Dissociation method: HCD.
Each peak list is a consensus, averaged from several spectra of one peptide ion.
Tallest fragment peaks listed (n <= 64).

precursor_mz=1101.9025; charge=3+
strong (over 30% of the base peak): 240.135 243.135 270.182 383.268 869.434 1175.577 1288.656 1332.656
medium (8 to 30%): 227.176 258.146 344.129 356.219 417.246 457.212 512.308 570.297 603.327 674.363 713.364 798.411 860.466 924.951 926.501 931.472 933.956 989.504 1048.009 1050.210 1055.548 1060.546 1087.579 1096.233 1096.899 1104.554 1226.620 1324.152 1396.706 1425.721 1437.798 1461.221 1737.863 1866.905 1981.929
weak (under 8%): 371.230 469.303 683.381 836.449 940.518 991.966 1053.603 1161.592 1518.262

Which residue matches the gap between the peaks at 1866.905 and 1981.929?
Here the gap is 115.024, a match for aspartate (D) with its residue mass of 115.027.

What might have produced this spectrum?
(carb)-LLLEKPDMLLLDEPTNHLDAESVAWLER (almost certain, 99%)

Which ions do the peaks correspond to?
270.18 (b2), 1332.66 (y23²⁺), 1175.58 (y10), 243.14 (internal LE), 383.27 (b3), 869.43 (y15²⁺), 240.14 (internal EK-H2O), 1288.66 (y11), 1060.55 (y9), 1737.86 (y15), 924.95 (y16-H2O²⁺), 227.18 (internal LL), 860.47 (y7), 933.96 (y16²⁺), 356.22 (internal LLE), 1096.23 (p-NH3³⁺), 713.36 (y12²⁺), 1396.71 (y24²⁺), 1425.72 (y12), 1324.15 (y23-NH3²⁺), 674.36 (y5), 570.30 (internal PDMLL), 1226.62 (y21²⁺), 258.15 (internal EK), 603.33 (y4), 1104.55 (y19²⁺), 989.50 (y8), 1048.01 (y18²⁺), 1866.91 (y16), 457.21 (internal PDML), 1981.93 (y17), 417.25 (y3), 1461.22 (y25²⁺), 512.31 (b4), 1437.80 (b12), 344.13 (internal PDM), 371.23 (internal LEK), 683.38 (internal PDMLLL)

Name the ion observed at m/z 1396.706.
The peak at m/z 1396.706 is assigned to y24²⁺, which represents the last 24 residues (KPDMLLLDEPTNHLDAESVAWLER), charge 2+.

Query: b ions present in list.
b2, b3, b4 and b12.

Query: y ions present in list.
y3, y4, y5, y7, y8, y9, y10, y11, y12, y15, y16, y17, y18, y19, y21, y23, y24 and y25.

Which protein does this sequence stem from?
Energy-dependent translational throttle protein EttA (ettA, P0A9W3), residues 176 to 203.